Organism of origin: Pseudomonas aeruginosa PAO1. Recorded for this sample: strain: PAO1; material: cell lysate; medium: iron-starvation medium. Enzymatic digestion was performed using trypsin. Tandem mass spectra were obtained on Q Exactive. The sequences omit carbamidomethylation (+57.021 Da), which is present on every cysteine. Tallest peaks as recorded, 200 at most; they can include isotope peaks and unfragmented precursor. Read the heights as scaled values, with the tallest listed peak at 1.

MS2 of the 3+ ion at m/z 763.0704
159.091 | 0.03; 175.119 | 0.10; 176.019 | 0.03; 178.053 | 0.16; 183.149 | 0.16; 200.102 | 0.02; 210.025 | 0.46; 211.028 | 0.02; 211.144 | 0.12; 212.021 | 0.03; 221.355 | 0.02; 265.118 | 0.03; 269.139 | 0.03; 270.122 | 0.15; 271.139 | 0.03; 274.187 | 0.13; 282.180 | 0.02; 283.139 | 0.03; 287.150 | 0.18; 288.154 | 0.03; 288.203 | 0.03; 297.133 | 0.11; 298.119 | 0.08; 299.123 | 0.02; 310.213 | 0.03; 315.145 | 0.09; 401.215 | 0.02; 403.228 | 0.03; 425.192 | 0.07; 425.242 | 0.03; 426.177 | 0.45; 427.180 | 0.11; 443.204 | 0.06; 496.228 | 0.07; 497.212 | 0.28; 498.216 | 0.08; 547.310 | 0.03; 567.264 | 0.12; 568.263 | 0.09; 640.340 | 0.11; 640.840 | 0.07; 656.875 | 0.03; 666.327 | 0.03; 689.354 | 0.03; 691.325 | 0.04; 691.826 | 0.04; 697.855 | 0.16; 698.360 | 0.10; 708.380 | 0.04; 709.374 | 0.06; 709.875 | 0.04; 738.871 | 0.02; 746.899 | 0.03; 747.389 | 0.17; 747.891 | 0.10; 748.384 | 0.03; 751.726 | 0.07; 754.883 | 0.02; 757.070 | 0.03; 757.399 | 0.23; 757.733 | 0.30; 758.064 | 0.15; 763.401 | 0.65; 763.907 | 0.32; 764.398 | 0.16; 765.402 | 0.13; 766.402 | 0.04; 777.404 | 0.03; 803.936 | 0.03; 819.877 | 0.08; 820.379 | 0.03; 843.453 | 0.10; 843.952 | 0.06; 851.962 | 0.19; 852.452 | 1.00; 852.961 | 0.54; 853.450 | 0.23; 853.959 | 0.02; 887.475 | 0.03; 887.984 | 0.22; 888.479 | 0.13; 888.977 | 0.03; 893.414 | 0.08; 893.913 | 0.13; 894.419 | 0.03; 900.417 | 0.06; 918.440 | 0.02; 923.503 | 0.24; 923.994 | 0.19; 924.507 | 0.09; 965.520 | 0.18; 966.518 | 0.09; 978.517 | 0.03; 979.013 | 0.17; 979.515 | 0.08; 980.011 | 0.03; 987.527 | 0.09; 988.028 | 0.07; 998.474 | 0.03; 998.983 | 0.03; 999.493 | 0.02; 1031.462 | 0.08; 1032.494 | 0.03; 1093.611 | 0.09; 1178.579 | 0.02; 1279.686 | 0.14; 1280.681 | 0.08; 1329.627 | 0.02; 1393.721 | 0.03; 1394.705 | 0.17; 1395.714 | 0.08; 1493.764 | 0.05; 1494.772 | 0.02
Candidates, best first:
* QWQAAPIVNGEKLSGPAHEVR (confidence 99%)
PTMs: none; Chemical formula: C101H159N31O30; Theoretical neutral mass: 2286.1869 Da; Error: +1.1 ppm; Explained intensity: 40%; Source protein: Bifunctional protein PutA (putA, Q9I5F6); Residues whose order the peaks leave open: Q1-W2, P6-I7, G10-E11, L13-G15, P16-H18
Interpreted peaks:
| m/z | ion |
|---|---|
| 426.177 | b3-NH3 |
| 757.733 | p-NH3^3+ M+1 |
| 497.212 | b4-NH3 |
| 757.399 | p-NH3^3+ |
| 851.962 | y16^2+ |
| 965.520 | y9 |
| 287.150 | a2 |
| 747.389 | y7-H2O |
| 183.149 | internal PI-CO |
| 758.064 | p-NH3^3+ M+2 |
| 1279.686 | y12 |
| 274.187 | y2 |
| 567.264 | b5-H2O |
| 211.144 | internal PI |
| 640.340 | y12^2+ |
| 297.133 | b2-H2O |
| 427.180 | b3-NH3 M+1 |
| 843.453 | y16-NH3^2+ |
| 175.119 | y1 |
| 315.145 | b2 |
| 966.518 | y9 M+1 |
| 568.263 | b5-H2O M+1 |
| 1093.611 | y10 |
| 1280.681 | y12 M+1 |
| 298.119 | b2-NH3 |
| 498.216 | b4-NH3 M+1 |
| 640.840 | y12^2+ M+1 |
| 496.228 | b4-H2O |
| 425.192 | b3-H2O |
| 443.204 | b3 |
| 709.374 | b13-H2O^2+ |
| 843.952 | y16-NH3^2+ M+1 |
| 708.380 | y6 |
| 709.875 | b13-H2O^2+ M+1 |
| 159.091 | imm W |
| 1393.721 | y13 |
| 310.213 | internal PIV |
| 757.070 | p-H2O^3+ |
| 547.310 | y10^2+ |
| 777.404 | b7-H2O |
| 271.139 | internal QAA |
| 887.475 | y17^2+ |
| 746.899 | y14^2+ |
| 403.228 | y3 |
| 288.154 | a2 M+1 |
| 978.517 | y19-NH3^2+ |
| 282.180 | internal API |
| 200.102 | internal QA |
| 299.123 | b2-NH3 M+1 |